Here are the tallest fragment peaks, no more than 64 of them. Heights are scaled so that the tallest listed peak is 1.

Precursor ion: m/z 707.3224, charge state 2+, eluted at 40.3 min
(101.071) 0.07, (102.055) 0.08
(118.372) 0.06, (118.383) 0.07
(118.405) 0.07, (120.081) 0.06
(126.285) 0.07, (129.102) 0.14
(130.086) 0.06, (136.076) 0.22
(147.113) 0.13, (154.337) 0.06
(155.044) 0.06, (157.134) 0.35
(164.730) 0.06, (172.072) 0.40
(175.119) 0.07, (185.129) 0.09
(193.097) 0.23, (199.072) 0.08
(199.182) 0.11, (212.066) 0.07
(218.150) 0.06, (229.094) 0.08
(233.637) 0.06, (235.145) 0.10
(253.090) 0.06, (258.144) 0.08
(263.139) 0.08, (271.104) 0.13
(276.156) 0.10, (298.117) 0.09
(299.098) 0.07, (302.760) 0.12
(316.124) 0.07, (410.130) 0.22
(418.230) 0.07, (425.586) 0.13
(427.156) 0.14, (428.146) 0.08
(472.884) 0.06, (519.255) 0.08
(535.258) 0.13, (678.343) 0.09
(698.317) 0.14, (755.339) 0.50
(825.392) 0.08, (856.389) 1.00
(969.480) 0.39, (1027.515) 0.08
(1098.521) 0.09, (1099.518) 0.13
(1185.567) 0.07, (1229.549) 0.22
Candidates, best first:
#1 NGGSEITGYC[Carbamidomethyl]VEK: 0.99
Calculated monoisotopic mass: 1412.6242 Da
Bonds covered: 10 of 12
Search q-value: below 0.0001
Protein's organism: Drosophila melanogaster
Observed mass: 1412.630 Da
Residues the ladder does not order: N1-G2, C10-V11
Fragment ions: 147.113 is y1; 276.156 is y2; 535.258 is y4; 698.317 is y5; 755.339 is y6; 856.389 is y7; 969.480 is y8; 1098.521 is y9; 1185.567 is y10; 172.072 is b2; 229.094 is b3; 316.124 is b4; 129.102 is y1-H2O; 130.086 is y1-NH3; 258.144 is y2-H2O; 155.044 is b2-NH3; 212.066 is b3-NH3; 298.117 is b4-H2O; 299.098 is b4-NH3; 427.156 is b5-H2O; 428.146 is b5-NH3; 102.055 is Imm-E; 136.076 is Imm-Y

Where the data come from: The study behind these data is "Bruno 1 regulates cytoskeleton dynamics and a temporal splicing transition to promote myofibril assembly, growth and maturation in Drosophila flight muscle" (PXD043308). Sample origin: Drosophila melanogaster. The study examines how the CELF family RNA-binding protein Bruno 1 (Bru1) controls myofibril assembly, growth and maturation and a developmental splicing transition in Drosophila indirect flight muscle. Whole-proteome label-free mass spectrometry compared control (w1118) and bru1 mutant (bru1M2) flight muscle at 72 h after puparium formation and in 1-day adults, with 4 biological replicates per genotype, alongside mRNA-Seq. Sample conditions: material: flight muscle. Proteins were digested with trypsin. Instrument and fragmentation method: Q Exactive HF, HCD.